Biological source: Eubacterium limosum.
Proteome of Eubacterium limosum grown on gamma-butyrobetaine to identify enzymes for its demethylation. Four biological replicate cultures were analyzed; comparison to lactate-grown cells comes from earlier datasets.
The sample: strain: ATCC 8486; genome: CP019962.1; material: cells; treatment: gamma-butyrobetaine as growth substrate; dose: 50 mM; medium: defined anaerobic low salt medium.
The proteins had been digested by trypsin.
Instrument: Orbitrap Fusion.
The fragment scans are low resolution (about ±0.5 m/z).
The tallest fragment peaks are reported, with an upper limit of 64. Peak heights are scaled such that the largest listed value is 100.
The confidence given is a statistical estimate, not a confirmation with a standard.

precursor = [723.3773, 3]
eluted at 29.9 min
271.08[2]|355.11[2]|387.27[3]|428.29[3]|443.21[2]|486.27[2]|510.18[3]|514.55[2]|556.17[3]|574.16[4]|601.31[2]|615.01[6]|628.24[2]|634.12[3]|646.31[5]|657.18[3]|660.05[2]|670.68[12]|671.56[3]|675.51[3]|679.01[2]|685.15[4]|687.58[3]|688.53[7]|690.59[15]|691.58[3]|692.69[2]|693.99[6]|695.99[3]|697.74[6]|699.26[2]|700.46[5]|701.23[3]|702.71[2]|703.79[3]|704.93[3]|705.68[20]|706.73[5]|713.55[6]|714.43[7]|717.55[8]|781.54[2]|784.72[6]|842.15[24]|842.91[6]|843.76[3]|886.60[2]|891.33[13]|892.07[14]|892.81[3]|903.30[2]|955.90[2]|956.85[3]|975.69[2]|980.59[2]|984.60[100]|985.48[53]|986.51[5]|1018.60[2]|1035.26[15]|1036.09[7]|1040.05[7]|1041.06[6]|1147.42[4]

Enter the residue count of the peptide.
Number of residues: 19.

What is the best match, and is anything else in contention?
VTGEVDIYTATQFKEPIEK
ID confidence: very high, 99%

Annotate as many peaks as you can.
y17++ at 984.60 | y14++ or b15++ at 842.15 | y18+++ at 690.59 | y18++ at 1035.26 | y15++ at 891.33 | parent-H2O+++ at 717.55 | b7 at 714.43 | y11++ at 646.31 | b4 at 387.27 | y8 at 1018.60 | b6 at 601.31

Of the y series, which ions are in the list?
y8, y11, y15, y17 and y18.

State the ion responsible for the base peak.
The peak at m/z 984.60 is assigned to y17++, which represents the last 17 residues (GEVDIYTATQFKEPIEK), charge 2+.

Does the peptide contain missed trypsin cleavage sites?
The chain stayed uncut after K14, which makes 1.